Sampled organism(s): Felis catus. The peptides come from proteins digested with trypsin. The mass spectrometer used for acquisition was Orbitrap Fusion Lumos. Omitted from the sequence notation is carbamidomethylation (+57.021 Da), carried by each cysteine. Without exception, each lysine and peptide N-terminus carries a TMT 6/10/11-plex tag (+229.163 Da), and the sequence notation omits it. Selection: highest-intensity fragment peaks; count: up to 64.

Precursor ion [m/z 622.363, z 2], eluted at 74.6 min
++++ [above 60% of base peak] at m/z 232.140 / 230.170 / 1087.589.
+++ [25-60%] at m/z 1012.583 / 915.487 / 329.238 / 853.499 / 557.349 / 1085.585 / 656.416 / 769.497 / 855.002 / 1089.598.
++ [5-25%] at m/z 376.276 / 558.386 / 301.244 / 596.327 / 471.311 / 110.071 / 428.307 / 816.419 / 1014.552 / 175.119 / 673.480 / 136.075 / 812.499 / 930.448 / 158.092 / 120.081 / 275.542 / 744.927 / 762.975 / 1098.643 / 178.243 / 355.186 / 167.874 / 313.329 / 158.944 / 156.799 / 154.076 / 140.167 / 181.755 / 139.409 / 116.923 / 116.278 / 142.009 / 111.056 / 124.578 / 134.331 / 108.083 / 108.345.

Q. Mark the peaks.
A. 158.092 y1-17; 175.119 y1; 230.170 whole tag; 232.140 y2; 301.244 a1; 329.238 b1; 428.307 b2; 557.349 b3; 656.416 b4; 769.497 b5; 816.419 y8; 915.487 y9; 1012.583 b8

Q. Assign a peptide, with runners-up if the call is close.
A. VVEVLAGDGR
Posterior probability: 0.99
Close rivals: none in contention

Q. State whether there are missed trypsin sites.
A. Missed cleavages: none.